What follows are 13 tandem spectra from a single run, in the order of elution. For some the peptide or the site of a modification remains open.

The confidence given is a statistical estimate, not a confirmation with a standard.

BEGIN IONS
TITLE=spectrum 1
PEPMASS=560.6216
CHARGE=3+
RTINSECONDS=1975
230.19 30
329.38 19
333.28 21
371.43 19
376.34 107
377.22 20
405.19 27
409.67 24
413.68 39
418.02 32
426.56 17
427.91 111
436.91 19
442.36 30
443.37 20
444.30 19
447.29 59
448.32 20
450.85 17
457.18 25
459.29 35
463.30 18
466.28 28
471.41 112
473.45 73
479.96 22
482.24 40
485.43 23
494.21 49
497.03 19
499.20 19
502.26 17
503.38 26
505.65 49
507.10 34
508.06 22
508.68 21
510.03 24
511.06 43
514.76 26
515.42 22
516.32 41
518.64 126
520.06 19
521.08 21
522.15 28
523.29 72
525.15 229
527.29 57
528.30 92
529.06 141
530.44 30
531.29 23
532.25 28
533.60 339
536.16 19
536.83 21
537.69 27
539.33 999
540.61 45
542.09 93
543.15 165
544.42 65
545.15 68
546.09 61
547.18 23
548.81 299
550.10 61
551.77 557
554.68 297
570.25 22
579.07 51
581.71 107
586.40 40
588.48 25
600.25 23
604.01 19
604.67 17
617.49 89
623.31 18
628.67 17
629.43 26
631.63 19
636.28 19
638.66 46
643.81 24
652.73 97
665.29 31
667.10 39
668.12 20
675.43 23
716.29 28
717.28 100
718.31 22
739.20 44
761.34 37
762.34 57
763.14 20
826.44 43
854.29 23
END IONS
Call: (tmt)-NEIMHSSEM(ox)K(tmt)
Probability: 99%
Fragment assignments: y1+ = 376.34 | y1+ iso1 = 377.22 | b5++ = 427.91 | b6++ = 471.41 | y2+ = 523.29 | precursor-H2O+++ = 554.68 | b3+ = 586.40 | b4+ = 717.28 | b4+ iso1 = 718.31 | y5+ = 826.44

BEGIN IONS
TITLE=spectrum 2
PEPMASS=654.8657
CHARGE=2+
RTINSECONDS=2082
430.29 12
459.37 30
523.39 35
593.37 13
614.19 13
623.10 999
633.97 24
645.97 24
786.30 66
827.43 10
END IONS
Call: (tmt)-AEIQDM(ox)K(tmt)
Probability: 90%
Fragment assignments: b2+ = 430.29 | y2+ = 523.39 | precursor-H2O++ = 645.97 | b5+ = 786.30

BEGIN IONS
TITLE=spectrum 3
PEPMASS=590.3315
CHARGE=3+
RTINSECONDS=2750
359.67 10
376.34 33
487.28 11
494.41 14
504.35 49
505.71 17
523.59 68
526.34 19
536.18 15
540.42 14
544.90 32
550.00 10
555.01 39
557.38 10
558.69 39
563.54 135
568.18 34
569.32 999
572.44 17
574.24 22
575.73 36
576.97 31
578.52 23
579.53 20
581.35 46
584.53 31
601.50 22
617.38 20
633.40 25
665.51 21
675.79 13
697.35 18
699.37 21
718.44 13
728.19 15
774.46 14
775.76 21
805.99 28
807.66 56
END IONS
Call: (tmt)-RFM(ox)EQNTLQK(tmt)
Probability: 90%
Fragment assignments: y1+ = 376.34 | y2+ = 504.35 | b8++ = 633.40

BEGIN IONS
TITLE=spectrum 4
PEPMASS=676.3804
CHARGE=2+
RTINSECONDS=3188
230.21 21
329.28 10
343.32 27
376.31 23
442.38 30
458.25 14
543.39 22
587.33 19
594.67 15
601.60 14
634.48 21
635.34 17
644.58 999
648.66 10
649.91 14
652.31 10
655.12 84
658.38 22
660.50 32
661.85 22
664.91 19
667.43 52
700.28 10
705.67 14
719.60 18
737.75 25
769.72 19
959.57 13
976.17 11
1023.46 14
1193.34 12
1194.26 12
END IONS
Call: (tmt)-VEEIM(ox)EK(tmt)
Probability: 90%
Fragment assignments: y1+ = 376.31 | y3-H2O+ = 634.48 | y3+ = 652.31 | precursor-H2O++ = 667.43

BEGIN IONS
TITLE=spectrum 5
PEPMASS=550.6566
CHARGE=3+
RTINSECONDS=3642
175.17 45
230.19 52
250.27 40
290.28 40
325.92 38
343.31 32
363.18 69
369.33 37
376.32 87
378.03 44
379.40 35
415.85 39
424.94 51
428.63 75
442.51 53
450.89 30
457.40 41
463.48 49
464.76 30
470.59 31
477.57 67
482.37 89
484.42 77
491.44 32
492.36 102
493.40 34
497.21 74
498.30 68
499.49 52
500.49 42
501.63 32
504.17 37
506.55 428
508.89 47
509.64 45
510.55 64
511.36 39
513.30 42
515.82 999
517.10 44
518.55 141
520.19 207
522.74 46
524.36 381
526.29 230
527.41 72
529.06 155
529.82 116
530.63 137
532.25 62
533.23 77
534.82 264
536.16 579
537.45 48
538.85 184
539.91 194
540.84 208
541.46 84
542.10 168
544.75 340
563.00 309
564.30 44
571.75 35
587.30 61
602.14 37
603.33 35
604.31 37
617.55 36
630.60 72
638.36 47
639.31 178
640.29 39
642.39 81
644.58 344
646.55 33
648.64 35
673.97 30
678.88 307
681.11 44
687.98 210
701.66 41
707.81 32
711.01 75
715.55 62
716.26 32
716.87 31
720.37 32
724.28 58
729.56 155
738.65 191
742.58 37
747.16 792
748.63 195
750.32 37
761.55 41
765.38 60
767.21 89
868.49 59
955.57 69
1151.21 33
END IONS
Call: (tmt)-LRPVSTQLYSTR
Probability: 99%
Fragment assignments: y1+ = 175.17 | b1+ = 343.31 | y3+ = 363.18 | b2-NH3+ = 482.37 | b7++ = 506.55 | y4+ = 526.29 | y4+ iso1 = 527.41 | precursor-H2O+++ = 544.75 | b8++ = 563.00 | y5+ = 639.31 | y5+ iso1 = 640.29 | b9++ = 644.58 | b10-H2O++ = 678.88 | b10++ = 687.98 | b11-H2O++ = 729.56 | b11++ = 738.65 | y6+ = 767.21 | y7+ = 868.49 | y8+ = 955.57

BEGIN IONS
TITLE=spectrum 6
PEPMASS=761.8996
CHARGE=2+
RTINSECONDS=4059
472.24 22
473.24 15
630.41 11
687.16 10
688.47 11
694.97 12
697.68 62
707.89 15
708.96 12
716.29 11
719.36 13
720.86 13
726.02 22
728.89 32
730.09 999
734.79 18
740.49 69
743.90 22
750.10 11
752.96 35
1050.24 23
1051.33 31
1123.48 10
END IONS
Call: (tmt)-AVTEM(ox)LQLC(cam)GR
Probability: 60%
Fragment assignments: precursor-H2O++ = 752.96

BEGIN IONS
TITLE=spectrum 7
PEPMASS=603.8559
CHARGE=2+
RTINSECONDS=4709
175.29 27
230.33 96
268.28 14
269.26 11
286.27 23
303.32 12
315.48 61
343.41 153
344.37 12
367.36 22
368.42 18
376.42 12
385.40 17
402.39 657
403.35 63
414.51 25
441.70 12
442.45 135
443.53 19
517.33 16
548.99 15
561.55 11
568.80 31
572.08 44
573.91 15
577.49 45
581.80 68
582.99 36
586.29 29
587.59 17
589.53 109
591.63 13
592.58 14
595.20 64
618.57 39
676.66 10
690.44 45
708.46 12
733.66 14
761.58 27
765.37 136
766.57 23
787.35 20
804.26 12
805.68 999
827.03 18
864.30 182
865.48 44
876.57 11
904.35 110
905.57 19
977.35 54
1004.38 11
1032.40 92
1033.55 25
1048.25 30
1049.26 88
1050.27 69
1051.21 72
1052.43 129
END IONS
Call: (tmt)-LVFTDVQR
Probability: 99%
Fragment assignments: y1+ = 175.29 | y2-NH3+ = 286.27 | a1+ = 315.48 | b1+ = 343.41 | y3+ = 402.39 | y3+ iso1 = 403.35 | a2+ = 414.51 | b2+ = 442.45 | b2+ iso1 = 443.53 | b3+ = 589.53 | precursor-H2O++ = 595.20 | y5+ = 618.57 | b4+ = 690.44 | y6+ = 765.37 | y6+ iso1 = 766.57 | b5+ = 805.68 | y7+ = 864.30 | y7+ iso1 = 865.48

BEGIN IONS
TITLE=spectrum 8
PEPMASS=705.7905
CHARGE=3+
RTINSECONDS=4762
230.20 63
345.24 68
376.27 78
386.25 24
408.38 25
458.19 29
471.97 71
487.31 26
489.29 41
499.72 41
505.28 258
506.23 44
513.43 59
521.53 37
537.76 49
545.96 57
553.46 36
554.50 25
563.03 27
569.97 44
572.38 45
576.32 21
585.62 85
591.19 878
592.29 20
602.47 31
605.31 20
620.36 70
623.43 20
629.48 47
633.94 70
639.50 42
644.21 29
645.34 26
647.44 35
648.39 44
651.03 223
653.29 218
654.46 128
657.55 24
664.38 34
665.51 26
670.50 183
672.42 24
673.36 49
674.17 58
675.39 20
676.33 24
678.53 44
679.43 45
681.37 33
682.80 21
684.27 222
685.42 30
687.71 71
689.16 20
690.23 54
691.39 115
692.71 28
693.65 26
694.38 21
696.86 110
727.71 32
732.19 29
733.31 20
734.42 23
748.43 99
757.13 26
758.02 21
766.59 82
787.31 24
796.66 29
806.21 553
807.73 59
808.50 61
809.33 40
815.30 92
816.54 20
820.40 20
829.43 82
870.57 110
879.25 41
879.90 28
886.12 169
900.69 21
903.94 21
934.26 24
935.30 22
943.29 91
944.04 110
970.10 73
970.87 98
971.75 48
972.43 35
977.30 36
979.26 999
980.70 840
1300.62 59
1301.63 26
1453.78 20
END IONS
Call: (tmt)-DIK(tmt)PIIK(tmt)DEK(tmt)
Probability: 99%
Fragment assignments: b1+ = 345.24 | y1+ = 376.27 | b2+ = 458.19 | y2-H2O+ = 487.31 | y2+ = 505.28 | y2+ iso1 = 506.23 | b5++ = 513.43 | y5++ = 545.96 | b6++ = 569.97 | y9+++ = 591.19 | y3+ = 620.36 | y7++ = 651.03 | b7++ = 748.43 | b8++ = 806.21 | b3+ = 815.30 | y8++ = 829.43 | b9++ = 870.57 | y9++ = 886.12

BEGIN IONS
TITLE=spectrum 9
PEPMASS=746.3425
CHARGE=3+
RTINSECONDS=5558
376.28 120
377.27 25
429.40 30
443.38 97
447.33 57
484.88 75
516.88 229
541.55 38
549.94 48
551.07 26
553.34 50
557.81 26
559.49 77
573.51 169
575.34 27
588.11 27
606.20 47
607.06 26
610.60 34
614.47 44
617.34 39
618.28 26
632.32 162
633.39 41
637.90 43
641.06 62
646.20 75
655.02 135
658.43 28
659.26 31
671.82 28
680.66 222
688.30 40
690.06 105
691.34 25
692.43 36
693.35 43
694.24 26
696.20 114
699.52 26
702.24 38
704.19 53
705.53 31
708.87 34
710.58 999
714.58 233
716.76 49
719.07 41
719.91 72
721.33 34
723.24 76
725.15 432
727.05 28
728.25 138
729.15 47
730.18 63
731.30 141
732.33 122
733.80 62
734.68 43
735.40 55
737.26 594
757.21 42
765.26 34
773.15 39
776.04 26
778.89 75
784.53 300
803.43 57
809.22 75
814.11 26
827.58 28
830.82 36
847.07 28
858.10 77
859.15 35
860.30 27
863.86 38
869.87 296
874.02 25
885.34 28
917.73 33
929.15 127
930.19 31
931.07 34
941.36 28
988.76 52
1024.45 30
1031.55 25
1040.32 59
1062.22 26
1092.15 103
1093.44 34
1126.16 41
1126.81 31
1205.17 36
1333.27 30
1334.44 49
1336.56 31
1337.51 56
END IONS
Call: (tmt)-SVHGFQM(ox)LYADC(cam)YMNR
Probability: 90%
Fragment assignments: b6++ = 443.38 | b7++ = 516.88 | b8++ = 573.51 | b9++ = 655.02 | b10++ = 690.06 | y5-H2O+ = 725.15 | b5+ = 757.21 | y6+ = 858.10 | y6+ iso1 = 859.15 | b6+ = 885.34 | y7+ = 929.15 | y7+ iso1 = 930.19 | y8+ = 1092.15

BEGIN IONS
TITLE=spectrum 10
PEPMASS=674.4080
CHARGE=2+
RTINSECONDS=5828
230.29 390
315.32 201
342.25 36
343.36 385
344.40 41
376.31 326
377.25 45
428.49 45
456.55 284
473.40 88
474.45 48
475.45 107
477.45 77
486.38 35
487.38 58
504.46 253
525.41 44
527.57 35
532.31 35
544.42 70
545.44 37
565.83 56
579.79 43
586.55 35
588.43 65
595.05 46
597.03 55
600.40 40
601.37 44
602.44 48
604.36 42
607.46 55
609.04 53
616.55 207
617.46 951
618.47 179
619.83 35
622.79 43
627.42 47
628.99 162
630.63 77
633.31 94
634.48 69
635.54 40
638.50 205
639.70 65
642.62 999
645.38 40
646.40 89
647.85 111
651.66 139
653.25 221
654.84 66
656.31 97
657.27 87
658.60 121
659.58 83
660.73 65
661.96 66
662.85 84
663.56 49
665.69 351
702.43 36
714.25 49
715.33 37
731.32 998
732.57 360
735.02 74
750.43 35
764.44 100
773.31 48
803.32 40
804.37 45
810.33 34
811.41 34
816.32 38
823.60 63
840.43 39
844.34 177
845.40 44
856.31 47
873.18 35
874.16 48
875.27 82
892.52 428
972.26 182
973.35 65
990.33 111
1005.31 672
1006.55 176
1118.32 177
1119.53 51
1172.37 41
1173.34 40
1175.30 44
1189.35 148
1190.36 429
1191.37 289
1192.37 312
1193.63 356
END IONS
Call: (tmt)-ILC(cam)DIQK(tmt)
Probability: 99%
Fragment assignments: a1+ = 315.32 | b1+ = 343.36 | y1+ = 376.31 | y1+ iso1 = 377.25 | a2+ = 428.49 | b2+ = 456.55 | y2-H2O+ = 486.38 | y2-NH3+ = 487.38 | y2+ = 504.46 | a3+ = 588.43 | y3-NH3+ = 600.40 | b3+ = 616.55 | y3+ = 617.46 | y3+ iso1 = 618.47 | precursor-H2O++ = 665.69 | b4+ = 731.32 | b5+ = 844.34 | b5+ iso1 = 845.40 | y5+ = 892.52 | y6+ = 1005.31

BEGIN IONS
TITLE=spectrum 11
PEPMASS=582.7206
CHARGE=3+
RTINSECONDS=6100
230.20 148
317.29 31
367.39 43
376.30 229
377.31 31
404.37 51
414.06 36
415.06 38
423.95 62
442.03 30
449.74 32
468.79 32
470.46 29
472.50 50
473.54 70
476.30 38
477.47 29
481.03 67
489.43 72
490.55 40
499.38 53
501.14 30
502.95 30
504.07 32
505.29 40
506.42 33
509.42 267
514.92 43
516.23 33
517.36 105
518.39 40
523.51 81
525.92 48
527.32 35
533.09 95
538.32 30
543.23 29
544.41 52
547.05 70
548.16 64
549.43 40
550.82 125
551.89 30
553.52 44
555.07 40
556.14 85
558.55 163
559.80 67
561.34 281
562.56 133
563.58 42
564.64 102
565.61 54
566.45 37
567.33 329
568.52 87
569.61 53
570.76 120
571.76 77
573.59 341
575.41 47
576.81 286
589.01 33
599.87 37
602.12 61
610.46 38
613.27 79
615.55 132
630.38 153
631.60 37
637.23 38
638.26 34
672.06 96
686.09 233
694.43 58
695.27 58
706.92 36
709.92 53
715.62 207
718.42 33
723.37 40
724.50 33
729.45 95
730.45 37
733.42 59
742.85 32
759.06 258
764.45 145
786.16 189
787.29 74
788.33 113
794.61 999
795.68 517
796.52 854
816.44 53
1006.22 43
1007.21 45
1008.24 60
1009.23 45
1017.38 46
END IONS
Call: (tmt)-SSLLVGNLK(tmt)K(tmt)
Probability: 99%
Fragment assignments: b1+ = 317.29 | y1+ = 376.30 | y1+ iso1 = 377.31 | b2+ = 404.37 | y5++ = 509.42 | b3+ = 517.36 | b3+ iso1 = 518.39 | precursor-H2O+++ = 576.81 | y7++ = 615.55 | b4+ = 630.38 | y8++ = 672.06 | b9++ = 686.09 | y9++ or y2-H2O+ = 715.62 | b5+ = 729.45 | b5+ iso1 = 730.45

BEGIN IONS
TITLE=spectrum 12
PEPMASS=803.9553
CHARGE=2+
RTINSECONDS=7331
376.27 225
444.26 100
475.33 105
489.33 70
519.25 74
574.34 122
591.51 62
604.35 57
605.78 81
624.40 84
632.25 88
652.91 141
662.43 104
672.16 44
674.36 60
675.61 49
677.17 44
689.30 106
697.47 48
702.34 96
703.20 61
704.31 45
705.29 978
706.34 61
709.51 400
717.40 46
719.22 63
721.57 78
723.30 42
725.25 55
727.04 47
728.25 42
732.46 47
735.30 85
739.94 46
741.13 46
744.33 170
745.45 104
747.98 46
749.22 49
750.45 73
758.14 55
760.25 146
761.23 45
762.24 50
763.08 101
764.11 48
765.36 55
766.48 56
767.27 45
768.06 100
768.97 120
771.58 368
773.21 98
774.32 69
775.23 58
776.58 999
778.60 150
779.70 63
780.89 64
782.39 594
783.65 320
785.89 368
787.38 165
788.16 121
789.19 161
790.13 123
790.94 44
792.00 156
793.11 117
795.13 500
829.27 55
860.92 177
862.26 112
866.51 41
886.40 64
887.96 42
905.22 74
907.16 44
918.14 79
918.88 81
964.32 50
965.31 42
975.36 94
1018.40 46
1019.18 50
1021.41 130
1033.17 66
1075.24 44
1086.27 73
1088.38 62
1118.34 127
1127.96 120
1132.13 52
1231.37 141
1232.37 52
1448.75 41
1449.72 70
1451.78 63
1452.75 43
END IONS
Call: (tmt)-C(cam)EILC(cam)NVIK(tmt)
Probability: 80%
Runners-up: (tmt)-EC(cam)LSVWNIK(tmt) (10%)
Different peptides fit this precursor.
Fragment assignments, assuming the first: y1+ = 376.27 | y2+ = 489.33 | b2+ = 519.25 | b3+ = 632.25 | y4+ = 702.34 | precursor-H2O++ = 795.13 | y5+ = 862.26 | b5+ = 905.22 | y6+ = 975.36 | b6+ = 1019.18 | y7+ = 1088.38 | b7+ = 1118.34 | b8+ = 1231.37 | b8+ iso1 = 1232.37

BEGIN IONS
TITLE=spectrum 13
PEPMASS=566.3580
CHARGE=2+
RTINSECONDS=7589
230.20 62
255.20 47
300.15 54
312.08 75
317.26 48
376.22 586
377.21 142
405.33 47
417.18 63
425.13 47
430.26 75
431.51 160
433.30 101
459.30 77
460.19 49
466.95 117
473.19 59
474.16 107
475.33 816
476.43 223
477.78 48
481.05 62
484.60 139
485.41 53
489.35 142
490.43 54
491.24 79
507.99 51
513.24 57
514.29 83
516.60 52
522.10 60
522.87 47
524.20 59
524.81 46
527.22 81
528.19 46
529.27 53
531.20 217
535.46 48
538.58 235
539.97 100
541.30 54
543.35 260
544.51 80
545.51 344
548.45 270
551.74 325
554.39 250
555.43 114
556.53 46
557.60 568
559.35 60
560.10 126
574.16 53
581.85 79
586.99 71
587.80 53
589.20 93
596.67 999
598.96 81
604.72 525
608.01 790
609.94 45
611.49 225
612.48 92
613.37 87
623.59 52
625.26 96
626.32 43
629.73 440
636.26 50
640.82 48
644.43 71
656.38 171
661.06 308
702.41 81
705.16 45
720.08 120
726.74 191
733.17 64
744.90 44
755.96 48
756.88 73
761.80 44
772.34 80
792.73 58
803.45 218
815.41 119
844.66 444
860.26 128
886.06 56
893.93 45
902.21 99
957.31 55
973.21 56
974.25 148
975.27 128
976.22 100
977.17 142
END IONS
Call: (tmt)-SILLFGPR
Probability: 85%
Runners-up: (tmt)-TVLLFGPR (5%)
Different peptides fit this precursor.
Fragment assignments, assuming the first: y2-NH3+ = 255.20 | b1+ = 317.26 | b2+ = 430.26 | b3+ = 543.35 | b3+ iso1 = 544.51 | precursor-H2O++ = 557.60 | y5+ = 589.20 | b4+ = 656.38 | y6+ = 702.41 | b5+ = 803.45 | y7+ = 815.41

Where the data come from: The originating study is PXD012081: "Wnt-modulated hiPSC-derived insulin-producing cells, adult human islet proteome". The sample was taken from Homo sapiens. Cells and islets lysed, FASP digestion, TMT 11-plex labelling, offline basic pH reversed-phase fractionation into 12 fractions; nanoLC (Accucore C18, 2.5 h gradient) on Orbitrap Fusion with multi-notch SPS-MS3 quantification. The sample: run type: fraction series; material: hiPSC-derived pancreatic endocrine cells and adult pancreatic islets (mixed in TMT pool); extract: basic pH reversed-phase peptide fraction. Proteins were proteolysed with trypsin. Run on Orbitrap Fusion, fragmented with CID. The fragment scans are low resolution (about ±0.5 m/z).